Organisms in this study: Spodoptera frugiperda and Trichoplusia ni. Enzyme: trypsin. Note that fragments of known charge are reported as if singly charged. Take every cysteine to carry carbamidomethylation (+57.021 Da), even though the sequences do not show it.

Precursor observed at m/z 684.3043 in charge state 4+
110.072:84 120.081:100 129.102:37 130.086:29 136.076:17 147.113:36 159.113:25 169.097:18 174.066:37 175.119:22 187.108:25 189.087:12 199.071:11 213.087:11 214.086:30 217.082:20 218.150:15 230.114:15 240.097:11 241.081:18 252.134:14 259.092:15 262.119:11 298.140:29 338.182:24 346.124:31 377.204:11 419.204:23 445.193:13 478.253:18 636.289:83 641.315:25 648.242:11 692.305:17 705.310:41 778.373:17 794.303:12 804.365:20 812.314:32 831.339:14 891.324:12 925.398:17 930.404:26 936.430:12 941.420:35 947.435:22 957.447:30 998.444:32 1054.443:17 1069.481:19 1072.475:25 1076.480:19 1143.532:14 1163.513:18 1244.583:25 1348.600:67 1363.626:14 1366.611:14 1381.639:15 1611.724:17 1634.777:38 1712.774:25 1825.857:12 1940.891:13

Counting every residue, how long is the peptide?
22 residues.

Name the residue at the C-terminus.
Residue: lysine (K).

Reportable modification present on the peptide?
Yes, record oxidation on M5.

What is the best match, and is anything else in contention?
1) QEFNM(ox)QDLTTEHTYTTHYTTEK, 99%

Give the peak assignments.
120.081 Imm-F; 110.072 Imm-H; 129.102 y1-H2O+; 147.113 y1+; 130.086 y1-NH3+; 1244.583 y10+; 1712.774 y14+; 641.315 y5+; 241.081 b2-NH3+; 478.253 y4+; 1611.724 y13+; 136.076 Imm-Y; 778.373 y6+; 230.114 a2+; 1381.639 y11+; 1143.532 y9+; 1363.626 y11-H2O+; 1940.891 y16+; 1825.857 y15+; 891.324 b7-H2O+; 648.242 b5-H2O+; 240.097 b2-H2O+; 377.204 y3+

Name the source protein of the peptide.
Uncharacterized protein LOC118277469 isoform X1 (LOC118277469, A0A9R0EX24, Spodoptera frugiperda), residues 1449 to 1470 (shared; other genes: 1).

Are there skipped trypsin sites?
The peptide contains none.

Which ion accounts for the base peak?
m/z 120.081 is labelled Imm-F, which refers to the immonium ion of phenylalanine.